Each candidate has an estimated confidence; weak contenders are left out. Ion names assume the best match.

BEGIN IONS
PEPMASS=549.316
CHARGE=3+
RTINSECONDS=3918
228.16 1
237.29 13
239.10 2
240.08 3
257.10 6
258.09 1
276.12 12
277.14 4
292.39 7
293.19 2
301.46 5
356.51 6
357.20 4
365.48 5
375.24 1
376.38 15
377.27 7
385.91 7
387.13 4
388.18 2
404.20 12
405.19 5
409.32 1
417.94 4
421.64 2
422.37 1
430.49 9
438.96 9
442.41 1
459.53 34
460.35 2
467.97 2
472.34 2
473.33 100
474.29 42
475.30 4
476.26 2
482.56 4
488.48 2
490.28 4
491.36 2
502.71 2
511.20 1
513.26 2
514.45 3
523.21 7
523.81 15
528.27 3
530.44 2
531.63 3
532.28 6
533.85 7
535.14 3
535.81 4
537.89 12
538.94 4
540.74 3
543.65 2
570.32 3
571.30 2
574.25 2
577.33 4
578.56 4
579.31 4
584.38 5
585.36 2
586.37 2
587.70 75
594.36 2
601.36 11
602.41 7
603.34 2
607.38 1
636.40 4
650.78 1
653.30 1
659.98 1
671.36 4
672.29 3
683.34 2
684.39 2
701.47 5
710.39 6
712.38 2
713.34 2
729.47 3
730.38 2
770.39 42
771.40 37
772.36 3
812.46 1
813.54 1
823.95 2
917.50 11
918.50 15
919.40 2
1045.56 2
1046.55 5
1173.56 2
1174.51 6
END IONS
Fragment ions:
376.38 → y(1) +K[TMT6plex]
473.33 → y(2) +P
237.29 → y(2)²⁺
601.36 → y(3) +Q
729.47 → y(4) +Q
438.96 → y(5)²⁺ +F
671.36 → b(5)
770.39 → b(6) +V
917.50 → b(7) +F
459.53 → b(7)²⁺
1045.56 → b(8) +Q
1173.56 → b(9) +Q
587.70 → b(9)²⁺
712.38 → y(4)-NH3
430.49 → y(5)-NH3²⁺
474.29 → y(2) isotope
Top hit: [TMT6plex]-PGEASVFQQPK[TMT6plex] (prob. 99%)
Chemical formula: C69[13C]8H122N16[15N]2O21 | Share of listed intensity explained: 52% | Bond coverage: 6 of 10 | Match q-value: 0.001 | Protein's organism: Homo sapiens | Order not shown by the fragments: P1-S5

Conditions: Sample organism: Homo sapiens. Experimental condition: run type: fraction series; strain: Jurkat; material: cells; health: T-cell acute lymphoblastic leukemia cell line; time: 4 hours; tmt channels: vehicle (DMSO) x3, ALV1 1 µM, ALV2 1 µM; fraction: 1. For digestion, trypsin was used. Setup: Orbitrap Fusion Lumos, CID. Fragment tolerance: 0.5 m/z.